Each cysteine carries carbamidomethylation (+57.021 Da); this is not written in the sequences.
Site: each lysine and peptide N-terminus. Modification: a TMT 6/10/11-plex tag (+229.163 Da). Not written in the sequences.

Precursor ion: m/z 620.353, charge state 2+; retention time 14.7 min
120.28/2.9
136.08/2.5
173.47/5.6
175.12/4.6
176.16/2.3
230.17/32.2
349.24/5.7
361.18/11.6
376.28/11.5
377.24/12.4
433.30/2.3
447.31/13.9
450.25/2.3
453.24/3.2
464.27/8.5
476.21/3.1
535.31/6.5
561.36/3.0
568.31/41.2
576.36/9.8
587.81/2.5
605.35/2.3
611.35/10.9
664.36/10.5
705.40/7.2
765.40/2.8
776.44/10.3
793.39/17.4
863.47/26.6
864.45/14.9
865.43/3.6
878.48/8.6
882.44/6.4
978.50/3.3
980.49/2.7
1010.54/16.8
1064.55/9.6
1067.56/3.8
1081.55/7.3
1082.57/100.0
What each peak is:
y1 +K: 376.28
y2 +A: 447.31
y3 +E: 576.36
y4 +E: 705.40
y5 +A: 776.44
y6 +S: 863.47
b1 +F: 377.24
b2 +S: 464.27
b3 +A: 535.31
b4 +E: 664.36
b5 +E: 793.39
a1: 349.24
a5: 765.40
precursor-H2O^2: 611.35
intact tag: 230.17
Putative IDs:
1. FSAEEAK (confidence 0.99)
Calculated mass: 1238.6912 Da
Explained intensity: 41%
Protein's organism: Chlamydomonas reinhardtii
Observed mass: 1238.691 Da
Residues the ladder does not order: none

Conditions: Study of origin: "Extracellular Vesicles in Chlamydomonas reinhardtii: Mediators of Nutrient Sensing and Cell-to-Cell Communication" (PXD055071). Material from Chlamydomonas reinhardtii was analysed. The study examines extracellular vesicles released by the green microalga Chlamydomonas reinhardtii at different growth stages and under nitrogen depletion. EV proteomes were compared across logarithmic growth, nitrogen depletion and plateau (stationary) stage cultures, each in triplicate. Conditions of this sample: material: extracellular vesicles from culture medium. The peptides result from digestion with trypsin. Peptides were fragmented with HCD and the spectra were recorded on Orbitrap Fusion.